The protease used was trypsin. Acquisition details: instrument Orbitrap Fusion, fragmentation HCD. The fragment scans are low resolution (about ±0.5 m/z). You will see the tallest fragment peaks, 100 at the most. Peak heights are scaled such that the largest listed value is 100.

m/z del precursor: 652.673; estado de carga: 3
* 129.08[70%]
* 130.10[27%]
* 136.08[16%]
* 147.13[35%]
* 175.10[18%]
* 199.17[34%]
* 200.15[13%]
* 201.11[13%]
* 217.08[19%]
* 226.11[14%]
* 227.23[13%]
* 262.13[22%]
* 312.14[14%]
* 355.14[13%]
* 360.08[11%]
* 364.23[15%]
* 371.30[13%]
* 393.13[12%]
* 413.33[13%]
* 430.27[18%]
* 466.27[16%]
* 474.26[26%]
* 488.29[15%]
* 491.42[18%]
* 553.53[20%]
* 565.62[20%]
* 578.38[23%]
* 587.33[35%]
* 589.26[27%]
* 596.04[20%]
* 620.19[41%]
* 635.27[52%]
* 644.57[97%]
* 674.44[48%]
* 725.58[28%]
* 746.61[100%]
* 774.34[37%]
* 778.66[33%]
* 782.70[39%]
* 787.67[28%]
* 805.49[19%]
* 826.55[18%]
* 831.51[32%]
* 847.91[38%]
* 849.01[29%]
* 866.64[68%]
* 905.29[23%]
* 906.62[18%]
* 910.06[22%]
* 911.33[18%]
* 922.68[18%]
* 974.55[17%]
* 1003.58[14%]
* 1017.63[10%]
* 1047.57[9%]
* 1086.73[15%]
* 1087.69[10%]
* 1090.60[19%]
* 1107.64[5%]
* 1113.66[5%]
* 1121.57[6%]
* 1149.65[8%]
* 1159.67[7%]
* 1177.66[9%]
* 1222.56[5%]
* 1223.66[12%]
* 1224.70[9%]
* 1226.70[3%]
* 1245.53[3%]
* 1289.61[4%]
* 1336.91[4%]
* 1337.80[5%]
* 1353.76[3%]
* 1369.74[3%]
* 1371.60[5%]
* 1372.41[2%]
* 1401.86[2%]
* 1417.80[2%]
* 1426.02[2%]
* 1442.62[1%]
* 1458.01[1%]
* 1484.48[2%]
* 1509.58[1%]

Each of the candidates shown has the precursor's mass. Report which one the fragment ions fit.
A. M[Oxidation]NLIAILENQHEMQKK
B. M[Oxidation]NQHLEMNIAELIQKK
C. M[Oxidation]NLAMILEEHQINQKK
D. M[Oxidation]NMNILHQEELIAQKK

M[Oxidation]NMNILHQEELIAQKK, labeled D. Tally of matched b and y ions: 5 for A, 4 for B, 4 for C and 14 for D.

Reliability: 0.98
Assignments: 129.08 is y1-18; 620.19 is b5; 782.70 is y13^2; 847.91 is y14^2; 587.33 is y5; 147.13 is y1; 725.58 is y12^2; 474.26 is y4; 905.29 is y15^2 or b15^2; 262.13 is b2; 565.62 is y14^3; 1086.73 is y9; 393.13 is b3; 1223.66 is y10; 1087.69 is y9 isotope; 1224.70 is y10 isotope; 1336.91 is y11; 1369.74 is b11